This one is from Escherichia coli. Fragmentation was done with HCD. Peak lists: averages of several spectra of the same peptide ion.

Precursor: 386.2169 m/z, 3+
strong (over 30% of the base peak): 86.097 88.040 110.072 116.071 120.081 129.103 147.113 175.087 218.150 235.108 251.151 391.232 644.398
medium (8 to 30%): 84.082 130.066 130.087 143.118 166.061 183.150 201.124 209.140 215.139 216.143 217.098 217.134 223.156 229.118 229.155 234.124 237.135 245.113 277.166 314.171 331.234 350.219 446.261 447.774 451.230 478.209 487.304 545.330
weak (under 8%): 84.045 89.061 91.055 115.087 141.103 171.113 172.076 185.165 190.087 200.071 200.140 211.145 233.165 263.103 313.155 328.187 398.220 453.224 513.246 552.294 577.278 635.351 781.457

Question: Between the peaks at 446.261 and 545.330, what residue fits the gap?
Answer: Subtraction gives 99.069, which matches the residue mass of valine (V) (99.068).

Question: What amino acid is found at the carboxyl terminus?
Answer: Lysine (K).

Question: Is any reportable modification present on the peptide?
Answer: None to report.

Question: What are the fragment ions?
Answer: 84.082 is immonium K-NH3; 86.097 is immonium L/I; 88.040 is a1; 110.072 is immonium H; 120.081 is immonium F; 129.103 is y1-H2O; 130.087 is y1-NH3; 147.113 is y1; 200.140 is y2-H2O; 201.124 is y2-NH3; 209.140 is internal HV-CO; 218.150 is y2; 223.156 is internal IH-CO; 229.118 is internal DL; 235.108 is a2; 237.135 is internal HV; 251.151 is internal IH; 263.103 is b2; 314.171 is internal VVD; 328.187 is internal VDL; 331.234 is y3; 350.219 is internal IHV; 391.232 is y7^2+; 398.220 is internal FIH; 446.261 is y4; 447.774 is y8^2+; 451.230 is internal HVVD; 513.246 is b4; 545.330 is y5; 644.398 is y6; 781.457 is y7

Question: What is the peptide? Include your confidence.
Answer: DFIHVVDLAK (99%)

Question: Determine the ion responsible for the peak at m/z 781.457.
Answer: That's y7 at m/z 781.457, in other words the last 7 residues (HVVDLAK), charge 1+.

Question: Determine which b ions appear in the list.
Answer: b2 and b4.

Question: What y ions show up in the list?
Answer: y1, y2, y3, y4, y5, y6, y7 and y8.